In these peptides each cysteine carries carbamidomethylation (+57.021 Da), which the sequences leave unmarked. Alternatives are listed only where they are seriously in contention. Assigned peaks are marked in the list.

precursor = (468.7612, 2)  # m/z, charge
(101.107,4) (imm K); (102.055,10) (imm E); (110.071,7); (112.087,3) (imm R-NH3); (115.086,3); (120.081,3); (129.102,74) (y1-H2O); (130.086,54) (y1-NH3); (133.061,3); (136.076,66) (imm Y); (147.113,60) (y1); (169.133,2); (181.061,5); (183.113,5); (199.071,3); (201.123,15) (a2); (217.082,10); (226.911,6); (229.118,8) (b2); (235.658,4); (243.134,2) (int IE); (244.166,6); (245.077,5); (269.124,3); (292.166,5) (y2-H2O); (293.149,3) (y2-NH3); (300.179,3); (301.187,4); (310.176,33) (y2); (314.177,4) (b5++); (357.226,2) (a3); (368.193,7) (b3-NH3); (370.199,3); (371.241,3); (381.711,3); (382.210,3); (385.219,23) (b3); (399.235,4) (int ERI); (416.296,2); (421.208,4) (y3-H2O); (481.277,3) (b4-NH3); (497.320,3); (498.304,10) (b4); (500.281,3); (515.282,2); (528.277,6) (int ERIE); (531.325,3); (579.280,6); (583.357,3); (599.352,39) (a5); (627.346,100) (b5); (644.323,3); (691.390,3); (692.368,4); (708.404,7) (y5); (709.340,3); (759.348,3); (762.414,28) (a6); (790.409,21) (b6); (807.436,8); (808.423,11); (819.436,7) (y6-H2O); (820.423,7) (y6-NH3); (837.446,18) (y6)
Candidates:
- VERIEYK [confident]
Formula: C42H69N11O13; Precursor mass error: +0.2 ppm; Explained intensity: 81%; Residues whose order the peaks leave open: none

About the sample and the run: The proteins were cleaved with trypsin. Mass spectrometer Orbitrap Exploris 480, fragmentation HCD.